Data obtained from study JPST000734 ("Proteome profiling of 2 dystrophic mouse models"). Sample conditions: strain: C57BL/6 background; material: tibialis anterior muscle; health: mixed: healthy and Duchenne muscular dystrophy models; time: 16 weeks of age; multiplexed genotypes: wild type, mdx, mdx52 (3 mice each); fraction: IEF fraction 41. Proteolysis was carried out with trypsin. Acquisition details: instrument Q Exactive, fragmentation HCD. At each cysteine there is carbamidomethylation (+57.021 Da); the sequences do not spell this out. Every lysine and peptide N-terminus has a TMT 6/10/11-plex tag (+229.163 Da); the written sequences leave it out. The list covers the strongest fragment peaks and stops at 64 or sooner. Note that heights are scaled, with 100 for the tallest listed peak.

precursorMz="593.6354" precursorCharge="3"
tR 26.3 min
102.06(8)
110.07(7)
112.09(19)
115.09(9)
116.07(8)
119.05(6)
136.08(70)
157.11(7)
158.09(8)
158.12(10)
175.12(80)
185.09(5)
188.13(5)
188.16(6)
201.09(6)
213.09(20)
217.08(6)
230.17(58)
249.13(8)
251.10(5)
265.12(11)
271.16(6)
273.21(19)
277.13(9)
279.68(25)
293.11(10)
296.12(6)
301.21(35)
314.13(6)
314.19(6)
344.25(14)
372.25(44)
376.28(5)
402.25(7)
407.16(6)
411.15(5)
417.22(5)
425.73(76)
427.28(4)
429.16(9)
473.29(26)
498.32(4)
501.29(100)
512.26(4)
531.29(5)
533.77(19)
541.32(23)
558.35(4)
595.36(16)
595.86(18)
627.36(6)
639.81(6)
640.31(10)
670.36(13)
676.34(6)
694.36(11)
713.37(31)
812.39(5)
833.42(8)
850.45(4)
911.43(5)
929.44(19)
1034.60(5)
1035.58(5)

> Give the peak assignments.
102.06 = immonium E; 112.09 = immonium R-NH3; 136.08 = immonium Y; 157.11 = y1-H2O; 158.09 = y1-NH3; 175.12 = y1; 185.09 = int(PD-CO); 201.09 = int(AE); 213.09 = int(PD); 217.08 = int(DT); 230.17 = cleaved tag; 265.12 = int(YE-CO); 271.16 = y4-NH3²⁺; 273.21 = a1; 279.68 = y4²⁺; 293.11 = int(YE); 296.12 = int(PDT-H2O); 301.21 = b1; 314.13 = int(PDT); 314.19 = y2-NH3; 344.25 = a2; 372.25 = b2; 407.16 = int(YEN); 417.22 = y6-NH3²⁺; 425.73 = y6²⁺; 427.28 = y3-NH3; 429.16 = int(PDTD); 473.29 = a3; 501.29 = b3; 533.77 = y8²⁺; 541.32 = y4-NH3; 558.35 = y4; 639.81 = y10²⁺; 670.36 = y5-NH3; 713.37 = b5; 833.42 = y6-NH3; 850.45 = y6; 911.43 = b7-H2O; 929.44 = b7

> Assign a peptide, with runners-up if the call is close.
AAEPDTDYENLRR
Match confidence: 0.99